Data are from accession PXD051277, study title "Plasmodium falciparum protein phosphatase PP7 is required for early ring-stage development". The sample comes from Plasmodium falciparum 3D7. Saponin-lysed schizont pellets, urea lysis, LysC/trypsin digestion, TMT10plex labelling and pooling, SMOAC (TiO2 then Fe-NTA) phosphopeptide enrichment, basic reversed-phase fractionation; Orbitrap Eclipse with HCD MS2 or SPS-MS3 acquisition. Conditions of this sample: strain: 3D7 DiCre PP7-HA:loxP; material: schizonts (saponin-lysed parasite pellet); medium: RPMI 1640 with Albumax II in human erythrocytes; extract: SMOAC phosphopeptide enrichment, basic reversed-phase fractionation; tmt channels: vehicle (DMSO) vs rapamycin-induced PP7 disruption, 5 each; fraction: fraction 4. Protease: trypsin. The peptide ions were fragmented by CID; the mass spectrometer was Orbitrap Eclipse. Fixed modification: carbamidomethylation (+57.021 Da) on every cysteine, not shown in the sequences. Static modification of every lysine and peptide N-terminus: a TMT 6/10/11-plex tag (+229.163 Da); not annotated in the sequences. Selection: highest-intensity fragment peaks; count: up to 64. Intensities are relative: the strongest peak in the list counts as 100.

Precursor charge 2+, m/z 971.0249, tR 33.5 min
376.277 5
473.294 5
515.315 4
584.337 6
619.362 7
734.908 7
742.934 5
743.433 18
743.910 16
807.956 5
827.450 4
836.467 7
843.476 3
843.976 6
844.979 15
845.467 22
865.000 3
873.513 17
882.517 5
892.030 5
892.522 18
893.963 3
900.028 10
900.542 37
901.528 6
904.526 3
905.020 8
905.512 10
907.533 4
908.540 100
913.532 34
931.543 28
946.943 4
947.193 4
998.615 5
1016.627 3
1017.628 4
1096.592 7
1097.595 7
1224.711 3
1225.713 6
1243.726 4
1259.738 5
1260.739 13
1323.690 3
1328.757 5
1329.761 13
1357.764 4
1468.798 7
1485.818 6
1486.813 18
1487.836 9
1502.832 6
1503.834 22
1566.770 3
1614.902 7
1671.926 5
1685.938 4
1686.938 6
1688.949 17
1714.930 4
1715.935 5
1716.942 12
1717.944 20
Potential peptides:
* ERS(+79.97)GKPENEK	0.90
Modified residues: phosphorylation on S3
Formula: C71[13C]12H141N19[15N]3O28P
Calculated mass: 1940.0337 Da
Protein's organism: Plasmodium falciparum
Precursor neutral mass: 1940.035 Da
Stretches of unproven order: E1-R2, G4-K5, P6-E7, N8-E9
Ions assigned:
b5 isotope	1097.595
b5	1096.592
y3	619.362
b3-H3PO4	584.337
y7	1259.738
y8-H3PO4	1328.757
b5-H3PO4	998.615
y9-H3PO4²⁺	742.934
y1	376.277
b2	515.315
y5-H2O	827.450
b7-H3PO4	1224.711